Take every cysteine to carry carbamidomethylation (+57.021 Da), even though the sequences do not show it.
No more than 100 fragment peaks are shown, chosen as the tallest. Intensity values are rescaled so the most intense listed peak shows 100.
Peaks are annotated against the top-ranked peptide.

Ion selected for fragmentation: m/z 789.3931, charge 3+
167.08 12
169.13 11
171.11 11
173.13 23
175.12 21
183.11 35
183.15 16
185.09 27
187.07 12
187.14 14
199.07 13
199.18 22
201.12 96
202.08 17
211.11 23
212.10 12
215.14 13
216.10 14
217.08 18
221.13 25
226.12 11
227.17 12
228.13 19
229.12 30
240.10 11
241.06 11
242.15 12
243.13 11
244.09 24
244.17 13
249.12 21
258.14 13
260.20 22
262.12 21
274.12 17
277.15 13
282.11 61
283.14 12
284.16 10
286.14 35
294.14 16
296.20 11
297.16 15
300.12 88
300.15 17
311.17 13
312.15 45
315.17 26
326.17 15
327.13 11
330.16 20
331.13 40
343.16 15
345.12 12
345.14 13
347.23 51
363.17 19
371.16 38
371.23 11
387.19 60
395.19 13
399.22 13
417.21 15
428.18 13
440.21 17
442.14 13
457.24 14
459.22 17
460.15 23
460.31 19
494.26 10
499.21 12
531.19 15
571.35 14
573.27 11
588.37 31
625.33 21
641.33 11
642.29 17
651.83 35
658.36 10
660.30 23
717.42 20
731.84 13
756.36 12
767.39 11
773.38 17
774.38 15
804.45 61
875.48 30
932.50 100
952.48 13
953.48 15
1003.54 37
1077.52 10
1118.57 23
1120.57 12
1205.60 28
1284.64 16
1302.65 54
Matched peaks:
mz,ion
932.50,y9
201.12,a2
300.12,int. PSD
282.11,int. PSD-H2O
804.45,y7
1302.65,y13
347.23,y3
312.15,b3-H2O
371.16,int. PSDA
1003.54,y10
651.83,y13^2
588.37,y5
229.12,b2
875.48,y8
1205.60,y12
315.17,int. NSL
244.09,int. DAG
211.11,b2-H2O
460.15,int. CPSD
1118.57,y11
660.30,b6-H2O
260.20,y2
717.42,y6
330.16,b3
460.31,y4
363.17,int. TFN
773.38,b7-H2O
459.22,b4-H2O
1284.64,y13-H2O
297.16,int. NSL-H2O
216.10,int. GAS
571.35,y5-NH3
345.14,int. SEQ
428.18,int. PSDAG
731.84,y14^2
499.21,int. PSDAGA
345.12,int. CPS
327.13,int. SEQ-H2O
573.27,b5-H2O
Likeliest peptide: EVTFNSLLCPSDAGASEQLSLK, 0.99
PTMs: only the fixed ones | Calculated monoisotopic mass: 2365.1471 Da | Mass error: +4.4 ppm | Intensity explained: 55% | Bonds covered: 15 of 21 | Neutral mass: 2365.157 Da

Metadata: Cleavage enzyme: trypsin. Spectra were acquired by HCD fragmentation; the instrument was Q Exactive.